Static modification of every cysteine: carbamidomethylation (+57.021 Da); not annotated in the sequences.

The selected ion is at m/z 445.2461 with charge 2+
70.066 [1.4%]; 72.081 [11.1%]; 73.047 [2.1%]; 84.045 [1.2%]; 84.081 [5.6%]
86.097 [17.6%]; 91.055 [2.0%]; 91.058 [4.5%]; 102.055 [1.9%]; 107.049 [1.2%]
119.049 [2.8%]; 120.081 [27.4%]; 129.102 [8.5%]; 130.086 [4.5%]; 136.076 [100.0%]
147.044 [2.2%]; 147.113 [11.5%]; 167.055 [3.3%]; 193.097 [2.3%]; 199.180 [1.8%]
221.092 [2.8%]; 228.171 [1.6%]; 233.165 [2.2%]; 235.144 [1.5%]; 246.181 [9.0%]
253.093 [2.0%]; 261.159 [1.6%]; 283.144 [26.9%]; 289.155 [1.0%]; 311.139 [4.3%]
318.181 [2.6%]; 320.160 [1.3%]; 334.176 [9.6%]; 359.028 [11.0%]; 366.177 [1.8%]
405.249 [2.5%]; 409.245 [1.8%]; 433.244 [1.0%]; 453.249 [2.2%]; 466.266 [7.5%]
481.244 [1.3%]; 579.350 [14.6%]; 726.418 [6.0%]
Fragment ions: 147.11 = y1 | 246.18 = y2 | 409.25 = y3 | 466.27 = y4 | 579.35 = y5 | 726.42 = y6 | 311.14 = b2 | 481.24 = b4 | 129.10 = y1-H2O | 130.09 = y1-NH3 | 228.17 = y2-H2O | 283.14 = a2 | 453.25 = a4 | 193.10 = internal GY-CO | 221.09 = internal GY | 233.17 = internal FL-CO | 261.16 = internal FL | 318.18 = internal FLG | 320.16 = internal GYV | 334.18 = internal LGY | 433.24 = internal LGYV | 72.08 = immonium V | 84.08 = immonium K-NH3 | 86.10 = immonium L/I | 120.08 = immonium F | 136.08 = immonium Y
Candidates, best first: {"YFLGYVK": 0.99}
Modified residues: none; Calculated mass: 888.4745 Da; Share of listed intensity explained: 87%; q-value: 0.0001; Source protein: PpiC-type peptidyl-prolyl cis-trans isomerase (Cthe_2633, A3DIQ3); Protein positions: 55-61; Taxon: Acetivibrio thermocellus; Neutral mass: 888.478 Da; Order not shown by the fragments: none

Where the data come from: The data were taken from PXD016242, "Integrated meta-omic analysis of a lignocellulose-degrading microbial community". Digest: trypsin. Recorded with HCD fragmentation (instrument: Q Exactive).